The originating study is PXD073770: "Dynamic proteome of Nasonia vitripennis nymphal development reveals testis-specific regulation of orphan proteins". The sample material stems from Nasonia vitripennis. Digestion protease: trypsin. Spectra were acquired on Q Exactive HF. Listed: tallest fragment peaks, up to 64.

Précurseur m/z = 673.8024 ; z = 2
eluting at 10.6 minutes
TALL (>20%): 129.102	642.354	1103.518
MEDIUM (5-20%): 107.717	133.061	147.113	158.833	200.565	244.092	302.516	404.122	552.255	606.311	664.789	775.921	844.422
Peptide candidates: {"DQC(+57.02)VTHSGSVEK": "90%"}
Elemental formula: C53H87N17O22S | Calculated monoisotopic mass: 1345.5932 Da | Precursor error: -2.2 ppm | Matched intensity: 61% | Bond coverage: 5 of 11 | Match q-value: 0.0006 | From protein: Golgi membrane protein 1 (A0A7M7Q4P0) | Observed mass: 1345.590 Da | Stretches of unproven order: D1-Q2, T5-H6, S7-E11
Fragment annotation:
129.102,y1-H2O
147.113,y1
244.092,b2
404.122,b3
552.255,y10^2+
606.311,y6
664.789,precursor-H2O^2+
844.422,y8
1103.518,y10